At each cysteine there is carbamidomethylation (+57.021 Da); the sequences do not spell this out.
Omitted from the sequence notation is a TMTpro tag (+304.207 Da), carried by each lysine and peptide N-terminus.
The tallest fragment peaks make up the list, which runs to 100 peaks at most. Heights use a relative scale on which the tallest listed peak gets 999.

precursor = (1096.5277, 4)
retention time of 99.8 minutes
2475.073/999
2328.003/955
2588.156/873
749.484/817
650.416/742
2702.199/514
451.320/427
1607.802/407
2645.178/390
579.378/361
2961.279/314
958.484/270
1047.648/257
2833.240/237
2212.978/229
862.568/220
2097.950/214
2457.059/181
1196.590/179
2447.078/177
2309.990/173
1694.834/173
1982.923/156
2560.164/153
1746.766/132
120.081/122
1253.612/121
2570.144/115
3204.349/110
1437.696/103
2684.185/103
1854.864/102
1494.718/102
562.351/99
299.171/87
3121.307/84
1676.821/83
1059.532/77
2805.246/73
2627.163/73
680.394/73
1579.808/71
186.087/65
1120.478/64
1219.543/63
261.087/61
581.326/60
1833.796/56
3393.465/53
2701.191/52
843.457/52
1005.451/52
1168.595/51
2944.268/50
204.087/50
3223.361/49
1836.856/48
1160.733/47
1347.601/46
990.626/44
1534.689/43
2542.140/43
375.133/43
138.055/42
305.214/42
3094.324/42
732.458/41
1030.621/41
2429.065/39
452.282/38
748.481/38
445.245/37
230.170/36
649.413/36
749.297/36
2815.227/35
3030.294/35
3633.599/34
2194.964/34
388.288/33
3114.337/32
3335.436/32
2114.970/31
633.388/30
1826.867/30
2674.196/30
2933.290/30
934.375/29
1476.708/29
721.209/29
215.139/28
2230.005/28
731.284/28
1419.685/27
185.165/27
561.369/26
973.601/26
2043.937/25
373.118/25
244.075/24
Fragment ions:
120.081 immonium F
186.087 internal GQ
215.139 internal TL
299.171 internal LGQ
305.214 tag ion
375.133 internal GGME
451.320 y1
452.282 b1
561.369 y2-H2O
562.351 y2-NH3
579.378 y2
581.326 b2
633.388 y3-NH3
650.416 y3
680.394 b3
732.458 y4-NH3
749.484 y4
843.457 b4
862.568 y5
958.484 b5
973.601 y6-NH3
990.626 y6
1030.621 y7-NH3
1047.648 y7
1059.532 b6
1160.733 y8
1168.595 a7
1196.590 b7
1253.612 b8
1419.685 b10-H2O
1437.696 b10
1476.708 b11-H2O
1494.718 b11
1579.808 a12
1607.802 b12
1676.821 b13-H2O
1694.834 b13
1826.867 a14
1836.856 b14-H2O
1854.864 b14
1982.923 b15
2097.950 b16
2194.964 b17-H2O
2212.978 b17
2309.990 b18-H2O
2328.003 b18
2447.078 a19
2457.059 b19-H2O
2475.073 b19
2560.164 a20
2570.144 b20-H2O
2588.156 b20
2627.163 b21-H2O
2645.178 b21
2674.196 a22
2684.185 b22-H2O
2702.199 b22
2805.246 a23
2815.227 b23-H2O
2833.240 b23
2944.268 b24-H2O
3223.361 b26
3393.465 b28
Top hit: FEVYDTHGPSGLSCQDDDFLGGMECTLGQIVAQK
ID confidence: firm
Formula: C177[13C]14H294N44[15N]4O63S3; Mass error: +0.6 ppm; Bonds covered: 30 of 33; Observed mass: 4382.082 Da; Residues the ladder does not order: P9-S10, E24-T26

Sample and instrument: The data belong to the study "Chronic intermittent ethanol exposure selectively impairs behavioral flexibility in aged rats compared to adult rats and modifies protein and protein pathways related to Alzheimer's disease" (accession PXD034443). Taxon: Rattus norvegicus. Experimental condition: material: hippocampus; time: young adult (8 weeks old at start); tmt mix: ethanol gavage and water gavage rats; fraction: 24. For digestion, trypsin was used. Mass spectrometer: Q Exactive HF.